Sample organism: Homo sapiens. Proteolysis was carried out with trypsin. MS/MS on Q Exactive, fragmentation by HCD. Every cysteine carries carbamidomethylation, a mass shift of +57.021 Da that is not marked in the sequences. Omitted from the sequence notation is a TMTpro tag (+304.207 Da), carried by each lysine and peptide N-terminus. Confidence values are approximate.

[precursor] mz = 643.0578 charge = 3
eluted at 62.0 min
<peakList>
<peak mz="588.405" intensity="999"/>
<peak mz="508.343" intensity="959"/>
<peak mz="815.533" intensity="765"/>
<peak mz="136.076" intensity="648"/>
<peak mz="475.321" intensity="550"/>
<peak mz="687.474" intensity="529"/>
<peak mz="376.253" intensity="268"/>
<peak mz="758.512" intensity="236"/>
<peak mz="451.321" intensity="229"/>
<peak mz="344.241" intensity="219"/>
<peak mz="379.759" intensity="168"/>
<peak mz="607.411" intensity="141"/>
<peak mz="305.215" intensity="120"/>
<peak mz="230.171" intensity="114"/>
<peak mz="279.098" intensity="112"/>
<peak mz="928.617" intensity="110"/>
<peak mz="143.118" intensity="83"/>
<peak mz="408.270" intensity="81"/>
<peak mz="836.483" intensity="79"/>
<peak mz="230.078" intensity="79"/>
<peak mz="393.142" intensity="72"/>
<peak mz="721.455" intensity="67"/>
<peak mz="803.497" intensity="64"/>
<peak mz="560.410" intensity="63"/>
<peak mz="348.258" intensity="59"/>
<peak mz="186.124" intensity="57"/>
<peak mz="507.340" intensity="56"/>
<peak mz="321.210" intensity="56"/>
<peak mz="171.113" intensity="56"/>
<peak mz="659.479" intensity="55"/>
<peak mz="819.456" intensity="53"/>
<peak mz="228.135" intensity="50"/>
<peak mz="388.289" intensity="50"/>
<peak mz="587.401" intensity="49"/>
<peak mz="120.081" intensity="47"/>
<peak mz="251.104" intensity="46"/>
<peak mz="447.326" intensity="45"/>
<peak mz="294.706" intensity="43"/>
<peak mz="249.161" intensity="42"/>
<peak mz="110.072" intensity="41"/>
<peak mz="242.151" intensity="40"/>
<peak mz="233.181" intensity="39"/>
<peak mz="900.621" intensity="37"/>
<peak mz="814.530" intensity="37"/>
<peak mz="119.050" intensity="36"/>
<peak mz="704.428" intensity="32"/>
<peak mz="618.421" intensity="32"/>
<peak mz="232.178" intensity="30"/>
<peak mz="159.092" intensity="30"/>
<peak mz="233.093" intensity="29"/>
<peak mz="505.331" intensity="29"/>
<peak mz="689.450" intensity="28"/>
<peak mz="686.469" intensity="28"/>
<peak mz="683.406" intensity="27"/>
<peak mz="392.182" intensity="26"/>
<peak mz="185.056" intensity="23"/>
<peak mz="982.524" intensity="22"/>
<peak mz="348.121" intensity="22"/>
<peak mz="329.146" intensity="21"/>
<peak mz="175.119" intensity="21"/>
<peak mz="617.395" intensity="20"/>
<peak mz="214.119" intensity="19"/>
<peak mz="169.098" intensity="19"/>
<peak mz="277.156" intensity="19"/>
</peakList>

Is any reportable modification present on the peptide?
Modifications to report: none.

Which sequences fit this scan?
{"AVLVAGLYDNVGK": "99%"}

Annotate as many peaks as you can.
b3 = 588.41; y2 = 508.34; b6 = 815.53; imm(Y) = 136.08; b2 = 475.32; b4 = 687.47; b1 = 376.25; b5 = 758.51; y1 = 451.32; y3 = 607.41; cleaved tag = 305.22; internal-YD = 279.10; b7 = 928.62; internal-VA-CO = 143.12; y5 = 836.48; internal-DN = 230.08; internal-YDN = 393.14; y4 = 721.46; a3 = 560.41; a1 = 348.26; internal-NV-CO = 186.12; internal-VA = 171.11; a4 = 659.48; y5-NH3 = 819.46; internal-VAG = 228.14; internal-YD-CO = 251.10; a2 = 447.33; internal-LY-CO = 249.16; internal-AGL = 242.15; a7 = 900.62; y4-NH3 = 704.43; internal-LYD = 392.18; y6-NH3 = 982.52; internal-DNV = 329.15; internal-NV = 214.12; internal-LY = 277.16

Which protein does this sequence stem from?
ATP-dependent RNA helicase DHX29 (DHX29, Q7Z478), residues 1218 to 1230.